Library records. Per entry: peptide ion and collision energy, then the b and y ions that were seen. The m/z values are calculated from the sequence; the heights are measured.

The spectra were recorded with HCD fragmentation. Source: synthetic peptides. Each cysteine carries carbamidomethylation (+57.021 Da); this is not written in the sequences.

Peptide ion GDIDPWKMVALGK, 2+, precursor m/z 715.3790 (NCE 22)
(147.1128; 0.050) [y1]
(204.1343; 0.210) [y2]
(286.1397; 0.050) [b3]
(317.2183; 0.070) [y3]
(388.2554; 0.070) [y4]
(401.1667; 0.120) [b4]
(487.3239; 0.020) [y5]
(498.2195; 0.020) [b5]
(515.2993; 0.610) [y9(2+)]
(557.2735; 0.020) [b10(2+)]
(572.8128; 0.130) [y10(2+)]
(613.8156; 0.020) [b11(2+)]
(618.3643; 0.040) [y6]
(629.3549; 1.000) [y11(2+)]
(642.3263; 0.020) [b12(2+)]
(684.2988; 0.030) [b6]
(746.4593; 0.030) [y7]
(812.3937; 0.020) [b7]
(932.5386; 0.020) [y8]
(1029.5914; 0.250) [y9]
(1042.5027; 0.050) [b9]
(1144.6183; 0.050) [y10]
(1226.6238; 0.110) [b11]
(1283.6453; 0.050) [b12]

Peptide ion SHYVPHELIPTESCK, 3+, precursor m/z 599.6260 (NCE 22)
(225.0982; 0.240) [b2]
(361.1745; 0.310) [b6(2+)]
(388.1616; 0.030) [b3]
(394.1755; 0.030) [y3]
(425.6957; 0.390) [b7(2+)]
(482.2378; 0.800) [b8(2+)]
(487.2299; 0.030) [b4]
(538.7798; 0.950) [b9(2+)]
(607.2977; 0.020) [y10(2+)]
(624.2657; 0.030) [y5]
(655.8241; 0.190) [y11(2+)]
(702.3513; 0.020) [b12(2+)]
(705.3583; 0.050) [y12(2+)]
(721.3185; 1.000) [y6]
(786.8900; 0.410) [y13(2+)]
(834.4026; 0.130) [y7]
(947.4866; 0.120) [y8]
(963.4683; 0.030) [b8]
(1076.5293; 0.140) [y9]

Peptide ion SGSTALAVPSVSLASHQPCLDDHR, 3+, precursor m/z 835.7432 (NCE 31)
(145.0608; 0.040) [b2]
(175.1190; 0.130) [y1]
(232.0928; 0.030) [b3]
(312.1779; 0.680) [y2]
(404.1776; 0.070) [b5]
(427.2048; 0.090) [y3]
(517.2617; 0.050) [b6]
(542.2318; 0.020) [y4]
(588.2988; 0.060) [b7]
(632.7780; 0.020) [y10(2+)]
(668.2966; 0.020) [y11(2+)]
(724.8386; 0.020) [y12(2+)]
(768.3546; 0.070) [y13(2+)]
(815.3464; 0.030) [y6]
(817.8888; 0.050) [y14(2+)]
(861.4048; 0.020) [y15(2+)]
(871.4520; 0.020) [b10]
(909.9312; 1.000) [y16(2+)]
(912.3992; 0.460) [y7]
(959.4655; 0.260) [y17(2+)]
(994.9840; 0.310) [y18(2+)]
(1051.5260; 0.160) [y19(2+)]
(1087.0446; 0.050) [y20(2+)]
(1137.5684; 0.020) [y21(2+)]
(1177.5167; 0.110) [y9]
(1264.5487; 0.140) [y10]
(1335.5858; 0.130) [y11]
(1448.6699; 0.030) [y12]
(1535.7019; 0.070) [y13]
(1818.8551; 0.050) [y16]

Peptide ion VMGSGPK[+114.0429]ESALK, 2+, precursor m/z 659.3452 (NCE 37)
(147.1128; 0.630) [y1]
(231.1162; 0.350) [b2]
(260.1969; 0.280) [y2]
(288.1376; 0.170) [b3]
(331.2340; 0.110) [y3]
(418.2660; 0.320) [y4]
(443.7533; 0.500) [y7(2+)]
(472.2640; 0.330) [y8(2+)]
(515.7800; 0.200) [y9(2+)]
(547.3086; 0.370) [y5]
(886.4993; 0.600) [y7]
(943.5207; 0.550) [y8]
(1030.5527; 0.280) [y9]
(1087.5742; 1.000) [y10]
(1218.6147; 0.200) [y11]

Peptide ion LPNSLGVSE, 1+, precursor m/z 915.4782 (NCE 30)
(211.1441; 0.230) [b2]
(235.0925; 0.170) [y2]
(325.1870; 0.190) [b3]
(412.2191; 1.000) [b4]
(525.3031; 0.390) [b5]
(582.3246; 0.410) [b6]
(681.3930; 0.480) [b7]
(768.4250; 0.110) [b8]
(802.3941; 0.310) [y8]

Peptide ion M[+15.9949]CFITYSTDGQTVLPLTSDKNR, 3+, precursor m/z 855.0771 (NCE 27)
(175.1190; 0.038) [y1]
(308.0733; 0.308) [b2]
(417.2568; 0.058) [y3]
(455.1418; 0.404) [b3]
(465.7538; 0.250) [y8(2+)]
(522.2958; 0.096) [y9(2+)]
(568.2258; 0.192) [b4]
(714.8939; 0.096) [y13(2+)]
(720.3635; 0.096) [y6]
(822.9312; 0.096) [y15(2+)]
(832.3368; 0.058) [b6]
(866.4472; 0.231) [y16(2+)]
(930.5003; 1.000) [y8]
(947.9789; 0.154) [y17(2+)]
(998.5027; 0.442) [y18(2+)]
(1043.5844; 0.327) [y9]
(1055.0448; 0.231) [y19(2+)]
(1128.5790; 0.173) [y20(2+)]
(1142.6528; 0.135) [y10]
(1243.7004; 0.115) [y11]

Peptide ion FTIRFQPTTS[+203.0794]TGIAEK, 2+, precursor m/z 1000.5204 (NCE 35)
(147.1128; 0.580) [y1]
(249.1234; 0.080) [b2]
(276.1554; 0.480) [y2]
(347.1925; 0.940) [y3]
(460.2766; 0.170) [y4]
(496.2716; 0.030) [b8(2+)]
(517.2980; 0.310) [y5]
(518.3085; 0.230) [b4]
(546.7955; 0.080) [b9(2+)]
(618.3457; 0.210) [y6]
(665.3770; 0.120) [b5]
(793.4355; 1.000) [b6]
(890.4883; 0.270) [b7]
(991.5359; 0.250) [b8]
(1092.5836; 0.220) [b9]

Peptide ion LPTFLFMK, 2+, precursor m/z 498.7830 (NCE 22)
(147.1128; 0.030) [y1]
(211.1441; 0.120) [b2]
(278.1533; 0.020) [y2]
(312.1918; 0.020) [b3]
(393.7146; 0.050) [y6(2+)]
(425.2217; 0.030) [y3]
(442.2409; 1.000) [y7(2+)]
(538.3058; 0.040) [y4]
(685.3742; 0.060) [y5]
(786.4219; 0.300) [y6]
(850.4532; 0.010) [b7]
(883.4746; 0.220) [y7]

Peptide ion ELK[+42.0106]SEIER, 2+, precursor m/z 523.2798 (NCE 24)
(175.1190; 0.070) [y1]
(243.1339; 0.050) [b2]
(304.1616; 0.150) [y2]
(402.2165; 0.420) [y6(2+)]
(413.2395; 0.080) [b3]
(417.2456; 0.150) [y3]
(458.7585; 0.060) [y7(2+)]
(546.2882; 0.190) [y4]
(633.3203; 1.000) [y5]
(803.4258; 0.230) [y6]

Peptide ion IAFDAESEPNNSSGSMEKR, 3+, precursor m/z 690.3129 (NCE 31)
(175.1190; 0.140) [y1]
(185.1284; 0.570) [b2]
(303.2139; 0.180) [y2]
(332.1969; 0.050) [b3]
(397.6949; 0.020) [y7(2+)]
(432.2565; 0.040) [y3]
(447.2238; 0.070) [b4]
(498.2324; 0.010) [y9(2+)]
(555.2538; 0.030) [y10(2+)]
(563.2970; 0.030) [y4]
(603.7802; 1.000) [y11(2+)]
(650.3290; 0.040) [y5]
(668.3015; 0.070) [y12(2+)]
(707.3505; 0.140) [y6]
(711.8175; 0.330) [y13(2+)]
(776.3388; 0.230) [y14(2+)]
(794.3825; 0.240) [y7]
(811.8574; 0.420) [y15(2+)]
(863.3781; 0.030) [b8]
(869.3708; 0.360) [y16(2+)]
(881.4146; 0.170) [y8]
(942.9051; 0.390) [y17(2+)]
(978.4236; 0.240) [y18(2+)]
(995.4575; 0.110) [y9]
(1109.5004; 0.070) [y10]
(1188.5167; 0.010) [b11]
(1206.5531; 0.560) [y11]
(1335.5957; 0.040) [y12]
(1422.6278; 0.040) [y13]